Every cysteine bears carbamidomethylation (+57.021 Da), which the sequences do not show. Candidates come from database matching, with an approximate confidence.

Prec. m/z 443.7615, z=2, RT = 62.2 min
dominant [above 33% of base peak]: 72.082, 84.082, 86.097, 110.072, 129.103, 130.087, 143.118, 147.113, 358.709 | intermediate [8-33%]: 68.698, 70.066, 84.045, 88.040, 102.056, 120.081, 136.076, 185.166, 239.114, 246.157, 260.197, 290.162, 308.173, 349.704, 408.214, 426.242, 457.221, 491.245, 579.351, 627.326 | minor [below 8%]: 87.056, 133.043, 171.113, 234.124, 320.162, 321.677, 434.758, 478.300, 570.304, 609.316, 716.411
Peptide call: GIHTAFLK [high]
PTMs: none
Mass error: +1.4 ppm
Matched intensity: 75%
Bond coverage: 5 of 7
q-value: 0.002
Observed mass: 885.508 Da
Peptide ends: one end was not made by the enzyme
Fragment matches:
| m/z | ion |
|---|---|
| 84.082 | imm K-NH3 |
| 86.097 | imm L/I |
| 110.072 | imm H |
| 120.081 | imm F |
| 129.103 | y1-H2O+ |
| 130.087 | y1-NH3+ |
| 143.118 | a2+ |
| 147.113 | y1+ |
| 171.113 | b2+ |
| 239.114 | internal-HT |
| 260.197 | y2+ |
| 290.162 | b3-H2O+ |
| 308.173 | b3+ |
| 320.162 | internal-TAF |
| 349.704 | y6-H2O++ |
| 358.709 | y6++ |
| 434.758 | parent-H2O++ |
| 457.221 | internal-HTAF |
| 478.300 | y4+ |
| 579.351 | y5+ |
| 609.316 | b6-H2O+ |
| 627.326 | b6+ |
| 716.411 | y6+ |

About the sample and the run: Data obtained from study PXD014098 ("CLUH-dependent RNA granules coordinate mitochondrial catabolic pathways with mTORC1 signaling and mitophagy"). Derived from Mus musculus. The proteins had been digested by trypsin. Acquired on Q Exactive with HCD.